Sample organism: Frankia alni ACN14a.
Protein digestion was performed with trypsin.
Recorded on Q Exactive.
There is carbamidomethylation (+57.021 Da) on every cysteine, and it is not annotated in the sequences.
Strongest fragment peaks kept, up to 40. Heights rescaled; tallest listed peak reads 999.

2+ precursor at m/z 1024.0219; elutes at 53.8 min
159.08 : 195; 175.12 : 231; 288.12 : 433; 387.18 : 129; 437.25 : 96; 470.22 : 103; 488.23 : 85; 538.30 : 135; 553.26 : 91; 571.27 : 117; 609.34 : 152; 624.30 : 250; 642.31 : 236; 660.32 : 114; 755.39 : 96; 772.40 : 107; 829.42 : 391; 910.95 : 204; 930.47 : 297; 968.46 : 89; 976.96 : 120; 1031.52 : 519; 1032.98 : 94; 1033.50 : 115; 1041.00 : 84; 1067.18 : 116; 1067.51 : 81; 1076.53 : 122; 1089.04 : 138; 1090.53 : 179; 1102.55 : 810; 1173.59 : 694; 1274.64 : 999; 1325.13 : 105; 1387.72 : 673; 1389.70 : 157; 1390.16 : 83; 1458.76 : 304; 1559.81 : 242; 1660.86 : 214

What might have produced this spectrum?
SAEVTTALTAATTGYATYVR
Confidence in the match: 99%

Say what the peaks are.
159.08 is b2 | 175.12 is y1 | 288.12 is b3 | 387.18 is b4 | 437.25 is y3 | 470.22 is b5-H2O | 488.23 is b5 | 538.30 is y4 | 571.27 is b6-H2O | 609.34 is y5 | 642.31 is b7-H2O | 660.32 is b7 | 755.39 is b8-H2O | 772.40 is y6 | 829.42 is y7 | 930.47 is y8 | 1031.52 is y9 | 1102.55 is y10 | 1173.59 is y11 | 1274.64 is y12 | 1387.72 is y13 | 1458.76 is y14 | 1559.81 is y15 | 1660.86 is y16